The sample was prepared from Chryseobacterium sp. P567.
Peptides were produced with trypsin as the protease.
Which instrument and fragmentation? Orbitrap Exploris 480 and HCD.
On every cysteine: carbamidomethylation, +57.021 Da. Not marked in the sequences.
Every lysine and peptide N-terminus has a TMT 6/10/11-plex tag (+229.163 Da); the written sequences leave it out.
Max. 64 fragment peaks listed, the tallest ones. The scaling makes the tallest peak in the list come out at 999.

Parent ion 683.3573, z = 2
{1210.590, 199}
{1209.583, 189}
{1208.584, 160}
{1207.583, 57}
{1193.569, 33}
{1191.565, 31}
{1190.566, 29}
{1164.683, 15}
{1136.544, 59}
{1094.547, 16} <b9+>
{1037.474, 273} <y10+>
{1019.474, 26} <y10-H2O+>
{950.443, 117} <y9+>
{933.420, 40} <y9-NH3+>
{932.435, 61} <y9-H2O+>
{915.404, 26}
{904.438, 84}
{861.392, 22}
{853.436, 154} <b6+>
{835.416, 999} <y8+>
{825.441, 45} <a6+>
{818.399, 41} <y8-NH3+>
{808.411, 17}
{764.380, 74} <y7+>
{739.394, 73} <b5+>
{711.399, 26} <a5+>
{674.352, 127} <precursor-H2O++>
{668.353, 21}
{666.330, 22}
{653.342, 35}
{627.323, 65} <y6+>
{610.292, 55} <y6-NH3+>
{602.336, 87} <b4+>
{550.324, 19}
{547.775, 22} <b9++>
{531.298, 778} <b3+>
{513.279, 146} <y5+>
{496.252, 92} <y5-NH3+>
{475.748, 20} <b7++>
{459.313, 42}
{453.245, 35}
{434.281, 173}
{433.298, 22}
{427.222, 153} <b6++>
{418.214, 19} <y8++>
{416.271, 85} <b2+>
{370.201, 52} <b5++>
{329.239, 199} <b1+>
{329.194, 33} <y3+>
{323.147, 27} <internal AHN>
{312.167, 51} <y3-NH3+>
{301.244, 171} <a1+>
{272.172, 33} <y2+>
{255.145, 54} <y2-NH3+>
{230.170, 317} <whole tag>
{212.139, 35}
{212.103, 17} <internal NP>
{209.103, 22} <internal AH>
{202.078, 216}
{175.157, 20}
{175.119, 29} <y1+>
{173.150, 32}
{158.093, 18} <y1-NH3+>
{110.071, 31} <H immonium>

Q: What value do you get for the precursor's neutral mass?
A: 1364.700 Da [(m/z − 1.00728) × 2].

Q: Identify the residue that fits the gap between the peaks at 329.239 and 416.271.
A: Observed difference: 87.032. Matching residue: serine (S). Residue mass: 87.032.

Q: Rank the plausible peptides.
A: VSN(+0.98)AHNPSGPR
Reliability: high